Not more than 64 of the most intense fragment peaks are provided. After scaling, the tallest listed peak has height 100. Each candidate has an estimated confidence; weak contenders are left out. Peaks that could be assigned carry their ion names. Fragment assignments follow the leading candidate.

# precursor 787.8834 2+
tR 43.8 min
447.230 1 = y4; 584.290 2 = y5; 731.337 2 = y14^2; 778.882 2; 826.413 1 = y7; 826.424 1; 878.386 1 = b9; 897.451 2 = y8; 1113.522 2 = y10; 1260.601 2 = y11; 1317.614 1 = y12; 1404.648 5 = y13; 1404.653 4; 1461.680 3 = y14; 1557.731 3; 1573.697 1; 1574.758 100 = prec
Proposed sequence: IGSGFSEAELHGNTR
Confidence in the match: very high, 99%
Mods: none
Formula: C66H103N21O24
Bond coverage: 10 of 14
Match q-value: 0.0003

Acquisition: Proteins extracted in SDT buffer at 95°C, FASP digestion with trypsin, peptides extracted with formic acid/acetonitrile into PEG-preloaded vials; nanoLC (RSLC, 2-column, 108 min) DDA on timsTOF HT. The digest was prepared with trypsin. Instrument: timsTOF HT.